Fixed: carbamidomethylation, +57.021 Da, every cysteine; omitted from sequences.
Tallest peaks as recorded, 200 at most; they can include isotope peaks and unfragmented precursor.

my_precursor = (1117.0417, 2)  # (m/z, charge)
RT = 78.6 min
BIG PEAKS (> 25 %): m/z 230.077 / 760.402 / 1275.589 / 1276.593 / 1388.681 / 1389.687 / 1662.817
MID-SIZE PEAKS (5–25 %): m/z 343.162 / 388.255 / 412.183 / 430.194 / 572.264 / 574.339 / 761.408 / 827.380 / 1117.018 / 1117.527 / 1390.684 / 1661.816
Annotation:
388.255	y3 +LQK
574.339	y4 +W
760.402	y6 +AD
1275.589	y11
1388.681	y12 +L
1661.816	y15 +SSV
230.077	b2 +ND
343.162	b3 +L
430.194	b4 +S
572.264	b6 +AA
412.183	b4-H2O
761.408	y6 isotope
1276.593	y11 isotope
1389.687	y12 isotope
1390.684	y12 2nd isotope
1662.817	y15 isotope
Rank 1: NDLSAASSVLGQNTDADWLQK (strong)
Formula: C94H149N27O36
Explained intensity: 92%
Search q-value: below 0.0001
From protein: Maintenance of Photosystem II under High light 2 C-terminal domain-containing protein (A0A3Q7J366)
Residues the ladder does not order: N1-D2, S7-V9, G11-D15, A16-D17, L19-K21

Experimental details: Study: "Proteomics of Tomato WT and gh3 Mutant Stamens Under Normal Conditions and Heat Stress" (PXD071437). Sampled organism(s): Solanum lycopersicum. Sample conditions: strain: Micro-Tom; material: stamens from 10 mm floral buds. Enzyme: trypsin. Measured on Q Exactive.